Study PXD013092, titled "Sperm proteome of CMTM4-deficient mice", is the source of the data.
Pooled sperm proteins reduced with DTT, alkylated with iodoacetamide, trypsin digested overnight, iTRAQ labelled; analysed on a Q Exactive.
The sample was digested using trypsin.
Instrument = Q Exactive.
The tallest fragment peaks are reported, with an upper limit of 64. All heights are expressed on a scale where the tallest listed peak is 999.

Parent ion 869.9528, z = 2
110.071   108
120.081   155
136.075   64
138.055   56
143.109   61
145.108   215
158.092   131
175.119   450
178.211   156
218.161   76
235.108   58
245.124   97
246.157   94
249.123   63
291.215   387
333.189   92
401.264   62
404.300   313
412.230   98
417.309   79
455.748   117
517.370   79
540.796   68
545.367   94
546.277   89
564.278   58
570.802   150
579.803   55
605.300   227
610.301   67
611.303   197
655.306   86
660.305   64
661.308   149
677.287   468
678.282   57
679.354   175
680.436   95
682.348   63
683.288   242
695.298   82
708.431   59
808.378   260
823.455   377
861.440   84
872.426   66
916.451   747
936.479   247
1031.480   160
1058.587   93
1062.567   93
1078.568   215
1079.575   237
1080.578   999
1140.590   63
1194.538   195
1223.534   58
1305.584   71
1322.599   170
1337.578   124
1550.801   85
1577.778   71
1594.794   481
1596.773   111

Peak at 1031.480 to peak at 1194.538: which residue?
The spacing of 163.058 matches tyrosine (Y), whose residue mass is 163.063.

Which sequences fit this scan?
[+144.1021]-K[+144.1021]QYDSFTFTASR (99%)

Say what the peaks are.
mz,ion
916.451,y8
175.119,y1
823.455,b4
145.108,whole tag
1194.538,y10
1322.599,y11
1031.480,y9
120.081,immonium F
570.802,b7-H2O(2+)
158.092,y1-NH3
245.124,y2-NH3
680.436,a3
545.367,b2
333.189,y3
861.440,precursor-NH3(2+)
517.370,a2
417.309,b1
1305.584,y11-NH3
136.075,immonium Y
682.348,y6
1140.590,b7-H2O
708.431,b3
564.278,y5-NH3
579.803,b7(2+)

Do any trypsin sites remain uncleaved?
Missed cleavages: 1; C-terminal to K1.

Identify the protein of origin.
Transmembrane emp24 domain-containing protein 7 (Tmed7, D3YZZ5), residues 91 to 102.